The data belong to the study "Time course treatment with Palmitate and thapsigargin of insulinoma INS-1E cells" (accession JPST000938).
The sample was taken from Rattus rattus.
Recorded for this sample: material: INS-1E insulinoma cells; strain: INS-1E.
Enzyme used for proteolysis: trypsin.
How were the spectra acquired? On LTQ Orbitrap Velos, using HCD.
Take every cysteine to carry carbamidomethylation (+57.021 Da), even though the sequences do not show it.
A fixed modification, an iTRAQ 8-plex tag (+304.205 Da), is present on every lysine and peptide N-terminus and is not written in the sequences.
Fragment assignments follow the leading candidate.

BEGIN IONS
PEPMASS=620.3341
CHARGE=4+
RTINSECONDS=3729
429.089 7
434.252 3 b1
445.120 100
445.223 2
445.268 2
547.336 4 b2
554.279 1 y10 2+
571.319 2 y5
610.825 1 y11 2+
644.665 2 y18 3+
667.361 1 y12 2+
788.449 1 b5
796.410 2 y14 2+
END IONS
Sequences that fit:
1. ELPSGVEELLNLGHDPLADR, good, 90%
Modified residues: only the fixed ones; Cleavages seen: 8 of 19; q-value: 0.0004; Source protein: Major vault protein (Mvp, Q62667); Order not fixed by the main ion series: P3-G5, N11-D15, P16-R20